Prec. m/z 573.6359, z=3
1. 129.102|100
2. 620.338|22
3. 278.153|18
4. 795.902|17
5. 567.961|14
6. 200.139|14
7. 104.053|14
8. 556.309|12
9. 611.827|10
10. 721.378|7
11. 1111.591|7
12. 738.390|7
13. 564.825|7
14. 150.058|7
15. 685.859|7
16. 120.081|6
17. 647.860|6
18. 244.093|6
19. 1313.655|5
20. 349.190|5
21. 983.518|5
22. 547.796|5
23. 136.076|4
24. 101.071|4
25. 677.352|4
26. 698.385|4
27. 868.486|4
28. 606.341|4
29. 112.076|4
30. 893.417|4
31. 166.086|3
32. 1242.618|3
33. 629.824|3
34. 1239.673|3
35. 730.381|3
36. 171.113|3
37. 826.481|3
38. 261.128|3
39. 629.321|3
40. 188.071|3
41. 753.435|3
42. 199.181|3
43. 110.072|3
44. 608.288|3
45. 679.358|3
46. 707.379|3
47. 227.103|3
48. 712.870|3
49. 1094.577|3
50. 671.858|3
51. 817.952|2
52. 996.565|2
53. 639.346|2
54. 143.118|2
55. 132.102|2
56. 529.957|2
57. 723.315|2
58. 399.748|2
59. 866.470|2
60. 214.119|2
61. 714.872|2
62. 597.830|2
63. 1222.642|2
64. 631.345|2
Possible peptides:
- KDVDRIVGLDQMAKM: secure, 99%
Modified residues: none
Calculated mass: 1717.8855 Da
Precursor error: +0.2 ppm
Cleavages seen: 10 of 14
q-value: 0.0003
Source protein: Myosin-11 (MYH11, P35749)
Taxon: Homo sapiens
Precursor neutral mass: 1717.886 Da
Specificity: one end was not made by the enzyme
Order taken from the database: V3-D4, R5-V7, G8-L9
Fragment assignments:
101.071: immonium Q
104.053: immonium M
143.118: int GL-CO
150.058: y1
171.113: int GL
200.139: int AK
227.103: b2-NH3
244.093: int DQ
261.128: y2-NH3
278.153: y2
349.190: y3
547.796: b10-NH3(2+)
556.309: b10(2+)
567.961: p-NH3(3+)
608.288: y5
611.827: b11-NH3(2+)
620.338: b11(2+)
631.345: y11(2+)
685.859: b12(2+)
712.870: b13-NH3(2+)
721.378: b13(2+)
723.315: y6
738.390: y13(2+)
795.902: y14(2+)
826.481: b7
866.470: b8-NH3
893.417: y8
1094.577: b10-NH3
1222.642: b11-NH3
1239.673: b11

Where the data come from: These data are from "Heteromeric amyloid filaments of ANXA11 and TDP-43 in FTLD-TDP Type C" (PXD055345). The material is from Homo sapiens. The sample: material: prefrontal cortex, sarkosyl-insoluble filament extract; clinical group: FTLD-TDP type C; extract: sarkosyl-insoluble, chymotrypsin digest; fraction: 3. Protease: chymotrypsin. Setup: Q Exactive Plus, HCD.